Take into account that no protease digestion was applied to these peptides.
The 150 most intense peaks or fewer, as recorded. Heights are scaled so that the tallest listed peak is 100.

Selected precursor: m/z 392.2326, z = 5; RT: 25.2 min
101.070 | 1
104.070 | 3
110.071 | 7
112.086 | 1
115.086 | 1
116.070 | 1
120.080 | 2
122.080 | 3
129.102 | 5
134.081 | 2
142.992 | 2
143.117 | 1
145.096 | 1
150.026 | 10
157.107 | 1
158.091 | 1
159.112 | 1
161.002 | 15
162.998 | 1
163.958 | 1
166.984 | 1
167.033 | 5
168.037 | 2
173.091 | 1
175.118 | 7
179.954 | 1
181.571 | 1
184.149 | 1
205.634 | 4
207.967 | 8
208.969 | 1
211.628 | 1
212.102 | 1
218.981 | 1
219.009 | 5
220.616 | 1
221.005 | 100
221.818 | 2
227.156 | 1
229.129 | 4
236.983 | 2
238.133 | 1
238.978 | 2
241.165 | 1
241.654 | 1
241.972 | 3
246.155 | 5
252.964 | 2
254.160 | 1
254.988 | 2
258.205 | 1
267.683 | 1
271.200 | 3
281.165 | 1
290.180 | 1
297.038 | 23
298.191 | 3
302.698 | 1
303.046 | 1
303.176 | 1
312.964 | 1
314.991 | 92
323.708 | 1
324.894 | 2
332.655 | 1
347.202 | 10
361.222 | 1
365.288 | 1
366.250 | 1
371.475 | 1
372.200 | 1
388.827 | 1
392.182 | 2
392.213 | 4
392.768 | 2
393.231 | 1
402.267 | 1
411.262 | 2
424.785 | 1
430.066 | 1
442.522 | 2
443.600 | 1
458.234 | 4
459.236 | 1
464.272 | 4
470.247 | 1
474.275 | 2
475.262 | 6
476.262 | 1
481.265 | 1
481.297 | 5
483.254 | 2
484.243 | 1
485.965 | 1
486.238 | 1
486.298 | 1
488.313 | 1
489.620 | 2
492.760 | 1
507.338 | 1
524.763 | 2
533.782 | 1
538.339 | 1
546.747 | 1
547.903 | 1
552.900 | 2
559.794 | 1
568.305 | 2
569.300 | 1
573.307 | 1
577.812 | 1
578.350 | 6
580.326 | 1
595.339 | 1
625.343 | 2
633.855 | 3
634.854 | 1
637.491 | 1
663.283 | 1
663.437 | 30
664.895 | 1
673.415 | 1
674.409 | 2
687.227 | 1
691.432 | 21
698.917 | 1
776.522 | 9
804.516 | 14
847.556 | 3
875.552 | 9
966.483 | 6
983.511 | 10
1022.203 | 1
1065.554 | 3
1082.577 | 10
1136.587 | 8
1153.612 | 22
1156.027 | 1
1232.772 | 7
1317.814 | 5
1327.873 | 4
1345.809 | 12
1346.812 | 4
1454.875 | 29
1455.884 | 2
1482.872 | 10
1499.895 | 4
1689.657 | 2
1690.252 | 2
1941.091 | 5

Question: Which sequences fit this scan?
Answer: RPRAPIIAVTRNHQTAR
Match probability: 99%

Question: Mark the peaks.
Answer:
immonium Q	101.070
immonium H	110.071
immonium R-NH3	112.086
y1-H2O	157.107
y1-NH3	158.091
y1	175.118
b3++	205.634
y2-NH3	229.129
y4++	238.133
y2	246.155
b2	254.160
b5-NH3++	281.165
y3	347.202
int. TRN	372.200
prec-NH3^5	388.827
b11+++	411.262
y4-NH3	458.234
y4-NH3 M+1	459.236
b4-NH3	464.272
y4	475.262
y4 M+1	476.262
b4	481.297
y8-H2O++	483.254
b10++	538.339
y10-H2O++	568.305
b5	578.350
y11-NH3++	625.343
y11++	633.855
a6	663.437
b12-NH3++	664.895
b12++	673.415
b6-NH3	674.409
b6	691.432
a7	776.522
b7	804.516
a8	847.556
b8	875.552
y8-NH3	966.483
y8	983.511
y9-NH3	1065.554
y9	1082.577
y10-NH3	1136.587
y10	1153.612
a12	1317.814
b12	1345.809
b12 M+1	1346.812
a13	1454.875
a13 M+1	1455.884
b13	1482.872

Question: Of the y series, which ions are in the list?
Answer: y1, y2, y3, y4, y8, y9, y10 and y11.

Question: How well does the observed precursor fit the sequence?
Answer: With a calculated m/z of 392.2321, the error comes to +1.2 ppm.